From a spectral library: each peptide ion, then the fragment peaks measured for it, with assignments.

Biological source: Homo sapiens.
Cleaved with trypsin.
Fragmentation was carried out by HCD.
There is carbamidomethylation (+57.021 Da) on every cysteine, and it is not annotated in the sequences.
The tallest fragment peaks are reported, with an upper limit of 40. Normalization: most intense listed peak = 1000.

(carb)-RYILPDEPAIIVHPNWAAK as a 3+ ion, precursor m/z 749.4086
191.048,376
262.085,549
316.132,227
333.160,221
342.129,134 [internal-PDE]
361.154,257
412.214,186 [y7²⁺]
419.232,149
465.738,140 [b7²⁺]
514.266,250 [b8²⁺]
549.783,181 [b9²⁺]
589.348,480 [b4]
606.330,268 [b10²⁺]
658.881,283 [y12²⁺]
686.362,1000 [y6]
721.353,208
735.071,183
743.731,221 [precursor-NH3³⁺]
744.066,334 [precursor-NH3³⁺+i]
801.425,244 [b6]
805.410,156
823.422,676 [y7]
837.459,208
922.489,572 [y8]
930.469,849 [b7]
1006.496,158
1007.495,259
1015.035,150 [b17²⁺]
1035.572,529 [y9]
1051.059,172
1098.560,694 [b9]
1117.525,153
1118.529,178
1134.546,140
1135.545,454
1148.658,160 [y10]
1211.650,409 [b10]
1305.646,143
1324.732,140 [b11]
1423.793,254 [b12]
Assignment confidence: 99%